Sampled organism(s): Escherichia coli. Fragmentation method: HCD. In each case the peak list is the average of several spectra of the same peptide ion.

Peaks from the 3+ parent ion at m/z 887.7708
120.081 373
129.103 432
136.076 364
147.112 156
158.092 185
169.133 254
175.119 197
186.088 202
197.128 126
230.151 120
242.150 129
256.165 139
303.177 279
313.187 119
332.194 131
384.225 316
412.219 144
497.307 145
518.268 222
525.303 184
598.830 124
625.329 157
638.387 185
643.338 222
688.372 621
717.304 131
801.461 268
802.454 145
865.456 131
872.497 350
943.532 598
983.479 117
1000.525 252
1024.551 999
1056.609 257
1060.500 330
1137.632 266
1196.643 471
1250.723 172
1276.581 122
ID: NAN[Deamidated]TKLPN[Deamidated]GAN[Deamidated]YGFPVSTMHIVANK
Certainty: 0.75
Lower-ranked matches: N[Deamidated]ANTKLPN[Deamidated]GAN[Deamidated]YGFPVSTMHIVANK 0.15
Localization is not certain.
Fragment assignments for the leading candidate:
120.081 373 imm F
129.103 432 y1-H2O
136.076 364 imm Y
147.112 156 y1
158.092 185 a2
169.133 254 ?
175.119 197 ?
186.088 202 b2
197.128 126 ?
230.151 120 ?
242.150 129 ?
256.165 139 ?
303.177 279 ?
313.187 119 ?
332.194 131 y3
384.225 316 ?
412.219 144 ?
497.307 145 ?
518.268 222 ?
525.303 184 ?
598.830 124 y11^2
625.329 157 b6-H2O
638.387 185 ?
643.338 222 b6
688.372 621 ?
717.304 131 ?
801.461 268 ?
802.454 145 ?
865.456 131 ?
872.497 350 ?
943.532 598 ?
983.479 117 b10
1000.525 252 y9
1024.551 999 ?
1056.609 257 ?
1060.500 330 ?
1137.632 266 ?
1196.643 471 y11
1250.723 172 ?
1276.581 122 ?